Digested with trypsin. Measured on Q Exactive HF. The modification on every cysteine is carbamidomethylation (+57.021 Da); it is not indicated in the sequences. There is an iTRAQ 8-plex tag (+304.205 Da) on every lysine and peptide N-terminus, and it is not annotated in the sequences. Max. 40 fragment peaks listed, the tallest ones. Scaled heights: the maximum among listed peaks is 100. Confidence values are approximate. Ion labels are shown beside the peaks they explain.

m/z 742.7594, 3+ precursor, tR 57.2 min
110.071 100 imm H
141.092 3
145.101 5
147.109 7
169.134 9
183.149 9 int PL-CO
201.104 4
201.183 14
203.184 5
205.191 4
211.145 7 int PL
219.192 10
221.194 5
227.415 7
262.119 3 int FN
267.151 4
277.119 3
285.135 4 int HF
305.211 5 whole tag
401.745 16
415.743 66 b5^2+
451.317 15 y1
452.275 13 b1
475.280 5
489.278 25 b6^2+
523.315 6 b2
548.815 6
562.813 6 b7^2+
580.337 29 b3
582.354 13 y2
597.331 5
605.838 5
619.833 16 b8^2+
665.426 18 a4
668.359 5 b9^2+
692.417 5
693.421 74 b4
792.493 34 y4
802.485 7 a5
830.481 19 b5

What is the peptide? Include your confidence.
- FAGLHFFNPVPLMK 0.99

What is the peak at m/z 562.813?
The ion b7^2+ gives the peak at m/z 562.813; it corresponds to the first 7 residues (FAGLHFF), charge 2+.